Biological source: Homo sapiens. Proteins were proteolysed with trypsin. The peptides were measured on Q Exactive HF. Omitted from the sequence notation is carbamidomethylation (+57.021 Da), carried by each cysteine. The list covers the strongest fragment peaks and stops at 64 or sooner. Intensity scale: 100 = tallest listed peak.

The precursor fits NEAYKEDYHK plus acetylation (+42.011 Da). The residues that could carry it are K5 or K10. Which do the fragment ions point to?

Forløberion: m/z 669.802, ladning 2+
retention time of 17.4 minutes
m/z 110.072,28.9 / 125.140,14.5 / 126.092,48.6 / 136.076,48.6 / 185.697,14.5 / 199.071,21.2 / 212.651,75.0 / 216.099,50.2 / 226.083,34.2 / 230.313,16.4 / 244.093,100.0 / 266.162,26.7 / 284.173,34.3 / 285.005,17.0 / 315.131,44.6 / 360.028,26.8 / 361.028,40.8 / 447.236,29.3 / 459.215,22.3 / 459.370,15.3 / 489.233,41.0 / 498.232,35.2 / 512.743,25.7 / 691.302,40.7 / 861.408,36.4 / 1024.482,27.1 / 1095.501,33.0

The peptide is NEAYK[Acetyl]EDYHK, with the modification on K5. On the basis of y2 at 284.173, y3 at 447.236 and y5 at 691.302, the site that fits is K5, not K10.

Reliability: 0.99
Annotation: 110.072 = imm(H); 126.092 = imm(K(ac)-NH3); 136.076 = imm(Y); 216.099 = a2; 226.083 = b2-H2O; 244.093 = b2; 266.162 = y2-H2O; 284.173 = y2; 315.131 = b3; 447.236 = y3; 512.743 = y7++; 691.302 = y5; 861.408 = y6; 1024.482 = y7; 1095.501 = y8